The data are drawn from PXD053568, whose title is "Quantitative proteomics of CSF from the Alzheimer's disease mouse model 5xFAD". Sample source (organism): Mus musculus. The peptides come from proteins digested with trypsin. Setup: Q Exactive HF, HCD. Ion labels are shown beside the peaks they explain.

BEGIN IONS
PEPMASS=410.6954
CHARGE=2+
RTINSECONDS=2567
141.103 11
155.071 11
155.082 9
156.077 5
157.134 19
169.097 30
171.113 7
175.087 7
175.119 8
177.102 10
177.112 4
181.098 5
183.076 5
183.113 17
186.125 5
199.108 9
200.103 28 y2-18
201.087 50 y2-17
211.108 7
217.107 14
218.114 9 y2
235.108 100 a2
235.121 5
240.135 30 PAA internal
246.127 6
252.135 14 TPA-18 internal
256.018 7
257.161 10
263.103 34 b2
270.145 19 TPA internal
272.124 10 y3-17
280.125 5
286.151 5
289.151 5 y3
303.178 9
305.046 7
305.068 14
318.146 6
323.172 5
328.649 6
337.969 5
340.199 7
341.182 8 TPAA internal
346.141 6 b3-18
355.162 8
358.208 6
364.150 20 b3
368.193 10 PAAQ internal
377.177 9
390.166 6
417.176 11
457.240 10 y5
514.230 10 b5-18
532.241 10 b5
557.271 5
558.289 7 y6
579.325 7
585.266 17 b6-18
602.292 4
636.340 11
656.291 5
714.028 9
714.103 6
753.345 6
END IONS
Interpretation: DFTPAAQA
Conf.: strong, 95%
Could also be: none found
Elemental formula: C36H53N9O13 | Precursor error: -0.0 ppm | Matched intensity: 52% | Bond coverage: 4 of 7 | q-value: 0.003 | Measured neutral mass: 819.376 Da | Specificity: one end was not made by the enzyme